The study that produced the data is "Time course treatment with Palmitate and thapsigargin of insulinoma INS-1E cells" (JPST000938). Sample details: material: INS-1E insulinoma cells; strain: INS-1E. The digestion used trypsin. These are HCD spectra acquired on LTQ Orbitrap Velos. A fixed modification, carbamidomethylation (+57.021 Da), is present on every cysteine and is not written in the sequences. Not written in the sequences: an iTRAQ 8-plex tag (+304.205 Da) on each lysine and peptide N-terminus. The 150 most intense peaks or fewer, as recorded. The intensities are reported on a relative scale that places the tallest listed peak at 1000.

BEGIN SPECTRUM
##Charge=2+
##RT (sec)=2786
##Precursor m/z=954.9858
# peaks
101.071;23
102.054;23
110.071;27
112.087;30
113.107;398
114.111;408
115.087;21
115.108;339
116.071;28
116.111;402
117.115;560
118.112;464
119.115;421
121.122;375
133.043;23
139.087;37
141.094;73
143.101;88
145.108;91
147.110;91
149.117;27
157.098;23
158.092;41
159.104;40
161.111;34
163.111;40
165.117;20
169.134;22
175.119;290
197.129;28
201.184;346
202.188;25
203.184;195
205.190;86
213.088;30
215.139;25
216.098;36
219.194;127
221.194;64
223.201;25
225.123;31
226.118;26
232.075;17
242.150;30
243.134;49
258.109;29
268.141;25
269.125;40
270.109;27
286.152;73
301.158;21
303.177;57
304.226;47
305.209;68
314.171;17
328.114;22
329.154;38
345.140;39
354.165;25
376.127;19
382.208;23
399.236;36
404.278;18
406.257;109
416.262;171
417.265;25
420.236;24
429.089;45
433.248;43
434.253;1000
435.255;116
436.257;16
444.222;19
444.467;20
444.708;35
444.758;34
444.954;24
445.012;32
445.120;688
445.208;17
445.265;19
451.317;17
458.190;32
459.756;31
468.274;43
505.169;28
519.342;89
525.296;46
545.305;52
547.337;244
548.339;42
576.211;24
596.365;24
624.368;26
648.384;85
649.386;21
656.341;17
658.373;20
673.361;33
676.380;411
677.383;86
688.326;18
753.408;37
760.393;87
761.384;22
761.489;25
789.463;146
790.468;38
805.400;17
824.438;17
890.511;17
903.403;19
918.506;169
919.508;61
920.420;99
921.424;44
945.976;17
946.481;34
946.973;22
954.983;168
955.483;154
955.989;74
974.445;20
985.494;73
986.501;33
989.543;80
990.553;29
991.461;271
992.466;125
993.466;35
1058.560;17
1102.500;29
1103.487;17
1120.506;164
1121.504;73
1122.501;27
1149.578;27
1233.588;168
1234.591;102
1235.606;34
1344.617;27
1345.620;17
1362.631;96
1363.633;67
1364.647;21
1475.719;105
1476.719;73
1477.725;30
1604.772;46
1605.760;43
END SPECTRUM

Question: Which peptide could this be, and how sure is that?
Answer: ELELEACSQELQR
Conf.: very strong, 99%
Runners-up: none

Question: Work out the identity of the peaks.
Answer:
ion	m/z
imm Q	101.071
imm E	102.054
imm R-17	112.087
tag reporter	113.107
tag reporter	114.111
tag reporter	115.108
tag reporter	116.111
tag reporter	117.115
tag reporter	118.112
tag reporter	119.115
tag reporter	121.122
imm C(cam)	133.043
y(1)-17	158.092
y(1)	175.119
internal LE-28	215.139
internal SQ	216.098
internal LE-18	225.123
internal AC	232.075
internal LQ	242.150
internal LE	243.134
internal QE	258.109
y(2)-17	286.152
y(2)	303.177
intact tag	305.209
internal LEA	314.171
internal SQE	345.140
internal CSQ	376.127
y(3)-17	399.236
a(1)	406.257
y(3)	416.262
y(3)+i	417.265
b(1)	434.253
b(1)+i	435.255
b(1)+2i	436.257
internal CSQE	505.169
a(2)	519.342
y(4)	545.305
b(2)	547.337
b(2)+i	548.339
a(3)	648.384
a(3)+i	649.386
y(5)-17	656.341
b(3)-18	658.373
y(5)	673.361
b(3)	676.380
b(3)+i	677.383
y(6)	760.393
y(6)+i	761.384
b(4)	789.463
b(4)+i	790.468
a(5)	890.511
y(7)-17	903.403
b(5)	918.506
b(5)+i	919.508
y(7)	920.420
y(7)+i	921.424
parent-18^2	945.976
parent-17^2	946.481
parent-17^2+i	946.973
parent^2	954.983
parent^2+i	955.483
parent^2+2i	955.989
y(8)-17	974.445
b(6)	989.543
b(6)+i	990.553
y(8)	991.461
y(8)+i	992.466
y(8)+2i	993.466
y(9)-18	1102.500
y(9)-17	1103.487
y(9)	1120.506
y(9)+i	1121.504
y(9)+2i	1122.501
b(7)	1149.578
y(10)	1233.588
y(10)+i	1234.591
y(10)+2i	1235.606
y(11)-18	1344.617
y(11)-18+i	1345.620
y(11)	1362.631
y(11)+i	1363.633
y(11)+2i	1364.647
y(12)	1475.719
y(12)+i	1476.719
y(12)+2i	1477.725

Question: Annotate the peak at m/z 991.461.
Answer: mz=991.461; ion=y(8); description=the last 8 residues (ACSQELQR), charge 1+

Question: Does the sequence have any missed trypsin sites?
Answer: No.